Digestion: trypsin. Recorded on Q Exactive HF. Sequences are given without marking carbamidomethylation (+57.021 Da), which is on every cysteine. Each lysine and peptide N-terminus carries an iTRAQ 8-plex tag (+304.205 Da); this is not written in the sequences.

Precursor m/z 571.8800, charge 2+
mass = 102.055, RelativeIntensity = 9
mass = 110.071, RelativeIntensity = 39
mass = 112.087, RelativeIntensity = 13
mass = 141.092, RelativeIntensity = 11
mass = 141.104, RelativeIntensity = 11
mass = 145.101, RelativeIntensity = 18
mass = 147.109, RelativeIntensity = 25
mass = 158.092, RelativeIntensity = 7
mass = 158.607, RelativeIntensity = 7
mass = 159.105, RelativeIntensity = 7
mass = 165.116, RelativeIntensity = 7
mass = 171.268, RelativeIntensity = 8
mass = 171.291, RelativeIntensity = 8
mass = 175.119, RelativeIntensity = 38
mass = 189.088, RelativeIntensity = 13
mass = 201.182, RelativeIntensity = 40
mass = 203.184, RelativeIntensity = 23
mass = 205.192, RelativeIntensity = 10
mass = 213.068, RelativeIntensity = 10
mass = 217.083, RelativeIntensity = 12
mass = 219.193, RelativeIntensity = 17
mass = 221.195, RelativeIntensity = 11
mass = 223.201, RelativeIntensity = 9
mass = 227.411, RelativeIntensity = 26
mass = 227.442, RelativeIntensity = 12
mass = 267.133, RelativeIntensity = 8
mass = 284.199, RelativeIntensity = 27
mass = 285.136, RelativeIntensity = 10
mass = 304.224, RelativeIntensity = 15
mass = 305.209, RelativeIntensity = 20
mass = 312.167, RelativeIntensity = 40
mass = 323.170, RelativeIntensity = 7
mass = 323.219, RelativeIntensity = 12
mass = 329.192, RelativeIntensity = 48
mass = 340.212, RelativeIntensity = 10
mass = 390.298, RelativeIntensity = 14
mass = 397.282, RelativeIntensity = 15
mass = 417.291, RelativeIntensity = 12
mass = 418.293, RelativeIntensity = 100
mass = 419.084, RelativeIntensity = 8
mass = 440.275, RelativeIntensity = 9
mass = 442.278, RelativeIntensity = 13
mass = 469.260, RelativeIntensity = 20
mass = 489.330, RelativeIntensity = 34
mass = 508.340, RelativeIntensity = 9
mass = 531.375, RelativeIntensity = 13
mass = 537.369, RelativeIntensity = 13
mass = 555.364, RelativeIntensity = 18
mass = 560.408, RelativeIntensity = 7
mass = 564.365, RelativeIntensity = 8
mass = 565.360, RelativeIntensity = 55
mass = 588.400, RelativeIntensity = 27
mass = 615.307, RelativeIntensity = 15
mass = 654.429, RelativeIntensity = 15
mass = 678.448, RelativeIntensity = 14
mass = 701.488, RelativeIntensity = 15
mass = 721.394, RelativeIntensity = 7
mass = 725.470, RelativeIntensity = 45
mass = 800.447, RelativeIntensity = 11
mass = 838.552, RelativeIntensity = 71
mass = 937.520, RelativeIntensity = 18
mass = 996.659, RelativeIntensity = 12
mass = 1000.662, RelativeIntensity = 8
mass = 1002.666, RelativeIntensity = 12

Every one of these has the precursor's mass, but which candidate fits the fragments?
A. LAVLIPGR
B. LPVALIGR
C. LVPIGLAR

Answer: A
Totals of matched b and y ions: 10 for A, 3 for B and 3 for C.

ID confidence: 98%
What each peak is:
| m/z | ion |
|---|---|
| 418.293 | b1 |
| 329.192 | y3 |
| 725.470 | y7 |
| 312.167 | y3-NH3 |
| 175.119 | y1 |
| 489.330 | b2 |
| 588.400 | b3 |
| 284.199 | int(AVL) |
| 555.364 | y5 |
| 701.488 | b4 |
| 654.429 | y6 |
| 397.282 | int(AVLI) |
| 390.298 | a1 |
| 442.278 | y4 |
| 112.087 | imm R-NH3 |
| 158.092 | y1-NH3 |
| 560.408 | a3 |